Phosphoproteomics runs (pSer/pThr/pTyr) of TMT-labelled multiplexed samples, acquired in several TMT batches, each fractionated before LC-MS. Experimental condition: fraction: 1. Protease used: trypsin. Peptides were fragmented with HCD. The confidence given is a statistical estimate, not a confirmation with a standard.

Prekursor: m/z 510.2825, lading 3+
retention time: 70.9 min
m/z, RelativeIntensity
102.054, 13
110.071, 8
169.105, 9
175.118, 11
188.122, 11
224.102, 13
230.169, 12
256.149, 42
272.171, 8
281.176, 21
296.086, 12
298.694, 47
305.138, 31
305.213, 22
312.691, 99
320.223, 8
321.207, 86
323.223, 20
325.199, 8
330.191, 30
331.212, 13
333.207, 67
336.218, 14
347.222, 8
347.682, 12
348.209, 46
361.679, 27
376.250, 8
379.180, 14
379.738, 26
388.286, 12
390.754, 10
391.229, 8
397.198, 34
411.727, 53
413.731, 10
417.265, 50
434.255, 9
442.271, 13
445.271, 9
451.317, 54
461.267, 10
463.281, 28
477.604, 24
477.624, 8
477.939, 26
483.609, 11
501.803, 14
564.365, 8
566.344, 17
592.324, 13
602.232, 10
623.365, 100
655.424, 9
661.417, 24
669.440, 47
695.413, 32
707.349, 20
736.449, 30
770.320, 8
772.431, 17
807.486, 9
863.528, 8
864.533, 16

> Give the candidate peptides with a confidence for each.
[+304.2071]-HS[+79.9663]LAIGDK[+304.2071] (near certain, 99%)

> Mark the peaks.
110.071 is Imm-H, 256.149 is b2-H3PO4++, 305.138 is b2++, 305.213 is intact tag, 312.691 is b3-H3PO4++, 348.209 is b4-H3PO4++, 361.679 is b3++, 397.198 is b4++, 442.271 is b1+, 451.317 is y1+, 477.624 is p-H3PO4+++, 566.344 is y2+, 623.365 is y3+, 695.413 is b4-H3PO4+, 736.449 is y4+, 807.486 is y5+

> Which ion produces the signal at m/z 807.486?
m/z 807.486 represents y5+, namely the last 5 residues (AIGDK), charge 1+.

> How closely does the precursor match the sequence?
-3.3 ppm, based on a calculated m/z of 510.2842.